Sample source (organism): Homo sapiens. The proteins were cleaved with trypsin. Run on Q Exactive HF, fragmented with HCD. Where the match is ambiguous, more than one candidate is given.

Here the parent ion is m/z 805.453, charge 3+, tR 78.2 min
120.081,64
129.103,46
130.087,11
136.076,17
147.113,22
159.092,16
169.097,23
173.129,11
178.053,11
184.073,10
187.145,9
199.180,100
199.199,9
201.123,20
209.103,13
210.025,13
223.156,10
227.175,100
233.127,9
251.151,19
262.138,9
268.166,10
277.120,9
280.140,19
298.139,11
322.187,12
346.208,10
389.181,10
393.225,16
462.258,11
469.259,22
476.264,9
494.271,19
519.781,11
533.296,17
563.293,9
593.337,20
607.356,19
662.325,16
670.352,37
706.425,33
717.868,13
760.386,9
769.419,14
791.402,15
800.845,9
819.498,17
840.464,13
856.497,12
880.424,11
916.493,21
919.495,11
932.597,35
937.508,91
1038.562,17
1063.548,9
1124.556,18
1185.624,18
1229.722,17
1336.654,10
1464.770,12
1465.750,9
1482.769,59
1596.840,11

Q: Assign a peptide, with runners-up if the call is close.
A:
* LLVTLAAHLPAEFTPAVHASLDK (prob. 99%)

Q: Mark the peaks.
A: 199.180 = a2, 227.175 = b2, 937.508 = y9, 120.081 = immonium F, 1482.769 = y14, 129.103 = y1-H2O, 670.352 = y6, 932.597 = b9, 169.097 = internal PA, 147.113 = y1, 469.259 = y9^2, 201.123 = internal VT, 251.151 = internal HL, 280.140 = internal AAH, 1185.624 = y11, 819.498 = b8, 533.296 = y5, 1038.562 = y10, 1229.722 = b12, 393.225 = internal LAAH, 769.419 = y7, 209.103 = internal AH, 840.464 = y8, 322.187 = internal AHL, 1464.770 = y14-H2O, 919.495 = y9-H2O, 462.258 = y4, 130.087 = y1-NH3, 519.781 = y10^2, 173.129 = internal VT-CO, 298.139 = internal PAE, 268.166 = internal PAV, 223.156 = internal HL-CO, 262.138 = y2, 476.264 = internal PAVHA, 1465.750 = y14-NH3, 277.120 = internal EF, 563.293 = internal PAVHAS